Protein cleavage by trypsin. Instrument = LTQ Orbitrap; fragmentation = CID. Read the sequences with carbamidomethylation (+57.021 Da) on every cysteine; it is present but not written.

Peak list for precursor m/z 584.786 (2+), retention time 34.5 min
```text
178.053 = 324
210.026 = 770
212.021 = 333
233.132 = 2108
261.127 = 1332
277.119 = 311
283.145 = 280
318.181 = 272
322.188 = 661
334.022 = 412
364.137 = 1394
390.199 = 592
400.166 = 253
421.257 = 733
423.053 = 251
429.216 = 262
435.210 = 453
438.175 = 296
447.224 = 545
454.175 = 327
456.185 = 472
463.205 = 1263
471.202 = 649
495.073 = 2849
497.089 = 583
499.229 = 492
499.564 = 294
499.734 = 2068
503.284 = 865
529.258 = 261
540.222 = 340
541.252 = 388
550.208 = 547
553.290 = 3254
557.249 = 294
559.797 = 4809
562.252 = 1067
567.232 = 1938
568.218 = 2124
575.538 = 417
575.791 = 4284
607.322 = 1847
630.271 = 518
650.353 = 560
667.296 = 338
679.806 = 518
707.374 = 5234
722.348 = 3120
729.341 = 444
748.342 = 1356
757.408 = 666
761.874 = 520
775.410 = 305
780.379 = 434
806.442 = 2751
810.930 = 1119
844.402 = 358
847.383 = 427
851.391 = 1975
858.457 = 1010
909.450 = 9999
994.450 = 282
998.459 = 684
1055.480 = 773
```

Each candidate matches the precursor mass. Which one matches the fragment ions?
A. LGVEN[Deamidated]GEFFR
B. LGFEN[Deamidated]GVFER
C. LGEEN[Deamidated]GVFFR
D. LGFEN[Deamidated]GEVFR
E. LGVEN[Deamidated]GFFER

D, LGFEN[Deamidated]GEVFR.

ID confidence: high
Fragment assignments:
322.188: y(2)
421.257: y(3)
607.322: y(5)
722.348: y(6)
851.391: y(7)
998.459: y(8)
499.734: y(8)^2
1055.480: y(9)
318.181: b(3)
447.224: b(4)
562.252: b(5)
847.383: b(8)
994.450: b(9)
429.216: b(4)-H2O